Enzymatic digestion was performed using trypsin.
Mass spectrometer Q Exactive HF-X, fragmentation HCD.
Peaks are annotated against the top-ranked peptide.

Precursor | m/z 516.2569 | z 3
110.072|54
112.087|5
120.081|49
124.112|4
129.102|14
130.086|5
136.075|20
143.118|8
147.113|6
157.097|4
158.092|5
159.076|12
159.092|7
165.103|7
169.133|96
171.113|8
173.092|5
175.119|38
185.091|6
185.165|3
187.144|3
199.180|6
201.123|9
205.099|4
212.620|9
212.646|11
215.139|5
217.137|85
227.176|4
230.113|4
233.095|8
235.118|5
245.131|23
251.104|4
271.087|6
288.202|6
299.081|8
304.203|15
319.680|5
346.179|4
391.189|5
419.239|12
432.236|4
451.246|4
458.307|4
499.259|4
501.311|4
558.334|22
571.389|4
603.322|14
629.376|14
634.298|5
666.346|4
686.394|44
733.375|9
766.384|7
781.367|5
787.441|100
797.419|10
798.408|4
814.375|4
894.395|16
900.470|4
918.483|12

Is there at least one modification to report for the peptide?
None to report.

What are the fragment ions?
{"y1 +R": 175.119, "y3 +PF": 419.239, "y5 +SP": 603.322, "y6 +Y": 766.384, "b3 +FQR": 432.236, "b5 +PH": 666.346, "b6 +D": 781.367, "b6(2+)": 391.189, "y1-NH3": 158.092, "y4-NH3": 499.259, "H immonium": 110.072, "R-NH3 immonium": 112.087, "F immonium": 120.081, "Y immonium": 136.075}

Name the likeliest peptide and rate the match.
FQRPHDYSPPFR, 0.99
Probable co-eluting peptide: LMTGAGNVLR, 2+, precursor 516.29. Ions: b2 245.131, y2 288.202, b3 346.179, y4 501.311, y5 558.334, y6 629.376, y7 686.394, y8 787.441, y9 918.483